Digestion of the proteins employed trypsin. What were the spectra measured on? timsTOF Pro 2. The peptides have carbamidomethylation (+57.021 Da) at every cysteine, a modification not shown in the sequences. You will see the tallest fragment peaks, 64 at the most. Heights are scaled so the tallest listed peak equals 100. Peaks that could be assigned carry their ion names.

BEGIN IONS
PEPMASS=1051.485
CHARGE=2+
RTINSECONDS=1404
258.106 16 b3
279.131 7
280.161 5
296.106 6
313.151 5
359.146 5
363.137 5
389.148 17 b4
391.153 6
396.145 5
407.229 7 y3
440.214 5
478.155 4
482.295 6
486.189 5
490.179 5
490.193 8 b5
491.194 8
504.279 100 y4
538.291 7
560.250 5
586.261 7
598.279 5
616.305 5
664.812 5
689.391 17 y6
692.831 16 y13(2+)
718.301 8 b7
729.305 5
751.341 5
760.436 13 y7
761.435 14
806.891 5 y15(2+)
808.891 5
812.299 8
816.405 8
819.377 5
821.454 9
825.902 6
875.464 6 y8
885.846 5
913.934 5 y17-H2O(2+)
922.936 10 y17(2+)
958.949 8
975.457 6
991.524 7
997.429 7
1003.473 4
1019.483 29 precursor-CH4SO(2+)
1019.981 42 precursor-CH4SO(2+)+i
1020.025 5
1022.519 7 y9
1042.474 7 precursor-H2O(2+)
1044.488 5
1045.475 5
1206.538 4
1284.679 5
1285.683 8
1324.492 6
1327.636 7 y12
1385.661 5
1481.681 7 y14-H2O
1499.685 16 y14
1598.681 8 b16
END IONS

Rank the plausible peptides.
1. ADAMTLDGGTM(+15.99)FDAGKPPYK - 0.99